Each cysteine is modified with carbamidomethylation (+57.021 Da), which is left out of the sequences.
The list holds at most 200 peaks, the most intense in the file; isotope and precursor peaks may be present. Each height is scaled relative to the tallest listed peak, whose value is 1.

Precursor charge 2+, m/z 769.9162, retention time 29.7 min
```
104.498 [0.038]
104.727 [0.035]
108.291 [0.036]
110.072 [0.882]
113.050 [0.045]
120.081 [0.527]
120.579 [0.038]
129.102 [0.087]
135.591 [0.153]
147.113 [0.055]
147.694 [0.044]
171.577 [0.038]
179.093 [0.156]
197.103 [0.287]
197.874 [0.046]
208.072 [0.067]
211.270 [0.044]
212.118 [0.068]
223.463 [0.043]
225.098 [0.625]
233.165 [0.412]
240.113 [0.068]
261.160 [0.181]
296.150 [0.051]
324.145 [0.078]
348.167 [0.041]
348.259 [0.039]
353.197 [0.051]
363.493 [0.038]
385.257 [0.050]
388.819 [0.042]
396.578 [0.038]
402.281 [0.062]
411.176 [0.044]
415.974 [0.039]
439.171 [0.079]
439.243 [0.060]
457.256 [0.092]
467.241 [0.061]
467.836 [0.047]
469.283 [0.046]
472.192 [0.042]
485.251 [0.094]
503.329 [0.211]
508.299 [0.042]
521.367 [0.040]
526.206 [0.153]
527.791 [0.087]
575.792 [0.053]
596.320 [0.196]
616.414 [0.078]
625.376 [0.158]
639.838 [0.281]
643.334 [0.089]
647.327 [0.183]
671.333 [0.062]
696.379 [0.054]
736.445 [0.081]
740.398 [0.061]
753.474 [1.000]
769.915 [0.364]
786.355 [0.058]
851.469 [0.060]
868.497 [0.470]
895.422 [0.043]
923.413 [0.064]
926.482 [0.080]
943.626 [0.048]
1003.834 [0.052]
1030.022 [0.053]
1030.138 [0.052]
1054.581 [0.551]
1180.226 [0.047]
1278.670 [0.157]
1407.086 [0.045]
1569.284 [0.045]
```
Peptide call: FLSHWDHITRVK
Chance of being right: 0.99
Elemental formula: C72H107N21O17 | Monoisotopic mass: 1537.8154 Da | Share of listed intensity explained: 79% | Bond coverage: 11 of 11 | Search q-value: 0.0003 | Neutral mass: 1537.818 Da | Residues the ladder does not order: none
Interpreted peaks: 110.072 = immonium H, 120.081 = immonium F, 129.102 = y1-H2O, 147.113 = y1, 197.103 = SH-CO internal, 225.098 = SH internal, 233.165 = a2, 261.160 = b2, 296.150 = HW-CO internal, 324.145 = HW internal, 385.257 = y3-NH3, 402.281 = y3, 411.176 = SHW internal, 439.171 = HWD internal, 457.256 = a4, 467.241 = b4-H2O, 485.251 = b4, 503.329 = y4, 508.299 = HITR internal, 526.206 = SHWD internal, 527.791 = y8²⁺, 596.320 = y9²⁺, 616.414 = y5, 639.838 = y10²⁺, 643.334 = a5, 647.327 = b10²⁺, 671.333 = b5, 696.379 = y11²⁺, 736.445 = y6-NH3, 753.474 = y6, 769.915 = p²⁺, 786.355 = b6, 851.469 = y7-NH3, 868.497 = y7, 895.422 = a7, 923.413 = b7, 1054.581 = y8, 1278.670 = y10

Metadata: The origin of the sample is Mus musculus. Recorded for this sample: fraction: SAX fraction pH 3. The peptides result from digestion with trypsin. Fragmentation by HCD.